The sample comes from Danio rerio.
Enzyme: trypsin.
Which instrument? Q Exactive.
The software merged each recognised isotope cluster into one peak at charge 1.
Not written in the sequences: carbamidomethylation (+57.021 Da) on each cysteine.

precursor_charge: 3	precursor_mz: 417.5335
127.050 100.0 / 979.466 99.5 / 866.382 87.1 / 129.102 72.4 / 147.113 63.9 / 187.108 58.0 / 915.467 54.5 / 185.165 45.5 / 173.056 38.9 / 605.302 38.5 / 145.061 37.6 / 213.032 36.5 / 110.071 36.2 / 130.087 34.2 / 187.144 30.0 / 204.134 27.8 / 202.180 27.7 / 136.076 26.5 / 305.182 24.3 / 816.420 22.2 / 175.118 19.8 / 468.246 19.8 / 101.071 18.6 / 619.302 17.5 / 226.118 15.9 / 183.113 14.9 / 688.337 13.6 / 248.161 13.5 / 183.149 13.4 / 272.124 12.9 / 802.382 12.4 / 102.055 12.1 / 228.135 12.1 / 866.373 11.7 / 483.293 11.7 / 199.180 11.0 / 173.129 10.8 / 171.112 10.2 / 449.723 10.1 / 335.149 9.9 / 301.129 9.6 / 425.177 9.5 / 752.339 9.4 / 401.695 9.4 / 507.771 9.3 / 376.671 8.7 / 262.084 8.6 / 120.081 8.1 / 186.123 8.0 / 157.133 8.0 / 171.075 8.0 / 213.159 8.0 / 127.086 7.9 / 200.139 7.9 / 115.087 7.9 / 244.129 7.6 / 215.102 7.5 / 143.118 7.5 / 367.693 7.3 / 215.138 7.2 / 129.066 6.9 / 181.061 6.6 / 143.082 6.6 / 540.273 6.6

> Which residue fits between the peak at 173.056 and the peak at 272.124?
The step is 99.068; valine (V) has residue mass 99.068 and matches it.

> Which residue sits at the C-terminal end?
Lysine, written K.

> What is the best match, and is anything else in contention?
GDVLNM[Oxidation]HYTGK, probability 0.99

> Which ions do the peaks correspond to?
[(147.113, "y1"), (204.134, "y2"), (305.182, "y3"), (468.246, "y4"), (605.302, "y5"), (752.339, "y6"), (376.671, "y6++"), (866.382, "y7"), (979.466, "y8"), (173.056, "b2"), (272.124, "b3"), (129.102, "y1-H2O"), (130.087, "y1-NH3"), (186.123, "y2-H2O"), (187.108, "y2-NH3"), (688.337, "y6-CH4SO"), (802.382, "y7-CH4SO"), (425.177, "y7-NH3++"), (915.467, "y8-CH4SO"), (145.061, "a2"), (244.129, "a3"), (185.165, "int VL-CO"), (200.139, "int LN-CO"), (213.159, "int VL"), (215.102, "int DV"), (228.135, "int LN"), (262.084, "int NM[Oxidation]"), (301.129, "int HY"), (110.071, "imm. H"), (136.076, "imm. Y")]